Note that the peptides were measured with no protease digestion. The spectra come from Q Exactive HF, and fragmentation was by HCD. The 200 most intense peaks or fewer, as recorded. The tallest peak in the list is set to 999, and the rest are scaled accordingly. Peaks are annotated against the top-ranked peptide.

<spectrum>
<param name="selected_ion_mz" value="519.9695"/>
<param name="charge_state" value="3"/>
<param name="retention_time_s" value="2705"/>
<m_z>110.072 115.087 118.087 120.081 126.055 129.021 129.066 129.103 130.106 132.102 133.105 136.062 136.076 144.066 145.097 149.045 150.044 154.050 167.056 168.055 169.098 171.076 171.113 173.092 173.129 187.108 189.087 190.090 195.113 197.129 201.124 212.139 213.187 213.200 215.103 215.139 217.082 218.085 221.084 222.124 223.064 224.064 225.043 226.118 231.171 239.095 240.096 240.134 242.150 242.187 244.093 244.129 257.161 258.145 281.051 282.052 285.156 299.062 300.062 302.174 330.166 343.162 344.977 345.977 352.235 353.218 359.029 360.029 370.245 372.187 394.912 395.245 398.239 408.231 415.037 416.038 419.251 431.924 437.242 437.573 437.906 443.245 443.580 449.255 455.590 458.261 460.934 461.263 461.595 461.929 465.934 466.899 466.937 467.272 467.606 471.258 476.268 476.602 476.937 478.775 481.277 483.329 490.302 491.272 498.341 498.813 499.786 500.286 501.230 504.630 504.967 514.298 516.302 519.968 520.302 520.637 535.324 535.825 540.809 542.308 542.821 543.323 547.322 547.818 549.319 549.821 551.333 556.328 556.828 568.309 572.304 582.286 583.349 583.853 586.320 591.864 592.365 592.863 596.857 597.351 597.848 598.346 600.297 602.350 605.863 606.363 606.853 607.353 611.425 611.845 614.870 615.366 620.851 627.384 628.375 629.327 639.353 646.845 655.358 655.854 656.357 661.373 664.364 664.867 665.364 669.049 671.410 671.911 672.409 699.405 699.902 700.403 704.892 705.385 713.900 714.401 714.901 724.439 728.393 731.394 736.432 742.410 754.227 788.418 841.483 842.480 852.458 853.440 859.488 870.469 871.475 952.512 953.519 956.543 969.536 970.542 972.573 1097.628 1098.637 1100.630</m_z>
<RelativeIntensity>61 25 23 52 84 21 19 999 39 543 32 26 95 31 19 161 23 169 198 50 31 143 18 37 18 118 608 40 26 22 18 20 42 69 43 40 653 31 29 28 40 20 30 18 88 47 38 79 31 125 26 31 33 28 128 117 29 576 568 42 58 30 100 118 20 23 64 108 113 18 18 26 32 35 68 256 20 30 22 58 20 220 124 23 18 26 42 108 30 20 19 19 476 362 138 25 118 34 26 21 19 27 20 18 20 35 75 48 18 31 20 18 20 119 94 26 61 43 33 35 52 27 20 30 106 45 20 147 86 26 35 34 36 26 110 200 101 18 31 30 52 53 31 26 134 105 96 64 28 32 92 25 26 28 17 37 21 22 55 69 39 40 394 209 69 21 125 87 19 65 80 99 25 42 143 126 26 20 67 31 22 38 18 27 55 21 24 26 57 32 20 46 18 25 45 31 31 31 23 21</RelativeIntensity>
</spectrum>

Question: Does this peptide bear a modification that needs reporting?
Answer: No.

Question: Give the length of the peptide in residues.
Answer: A total of 13 residues.

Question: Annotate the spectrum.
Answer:
y1 +L	132.102
y2 +V	231.171
y5 +KQD	602.350
y6 +E	731.394
y7 +K	859.488
y8 +L	972.573
y9 +Q	1100.630
y10^2+ +K	614.870
y11^2+ +I	671.410
b2 +SE	217.082
b3 +I	330.166
b4 +K	458.261
b5 +Q	586.320
b6 +L	699.405
b8 +KE	956.543
b8^2+	478.775
b9^2+ +K	542.821
b10^2+ +Q	606.853
b11^2+ +D	664.364
b12^2+ +V	713.900
y7-H2O	841.483
y9-NH3^2+	542.308
y10-H2O^2+	605.863
b5-H2O	568.309
b10-H2O^2+	597.848
b11-H2O^2+	655.358
b11-NH3^2+	655.854
b12-H2O^2+	704.892
b12-NH3^2+	705.385
a2	189.087
a3	302.174
p^3+	519.968
int. QDV	343.162
int. IKQ	370.245
int. KQD	372.187
int. KQDV	471.258
int. IKQL	483.329
int. KQLK	498.341
int. EKQD	501.230
int. KEKQ	514.298
y1 iso1	133.105
a2 iso1	190.090
b2 iso1	218.085
p^3+ iso1	520.302
p^3+ iso2	520.637
b9^2+ iso1	543.323
b10-H2O^2+ iso1	598.346
y10-H2O^2+ iso1	606.363
b10^2+ iso1	607.353
y10^2+ iso1	615.366
b11-NH3^2+ iso1	656.357
b11^2+ iso1	664.867
b11^2+ iso2	665.364
y11^2+ iso1	671.911
y11^2+ iso2	672.409
b12^2+ iso1	714.401
b12^2+ iso2	714.901
y7-H2O iso1	842.480

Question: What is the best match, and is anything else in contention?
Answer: SEIKQLKEKQDVL - near certain, 99%

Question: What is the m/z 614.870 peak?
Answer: The peak at m/z 614.870 is y10^2+: the last 10 residues (KQLKEKQDVL), charge 2+.

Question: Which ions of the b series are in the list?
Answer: b2, b3, b4, b5, b6, b8, b9, b10, b11 and b12.

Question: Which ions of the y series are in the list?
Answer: y1, y2, y5, y6, y7, y8, y9, y10 and y11.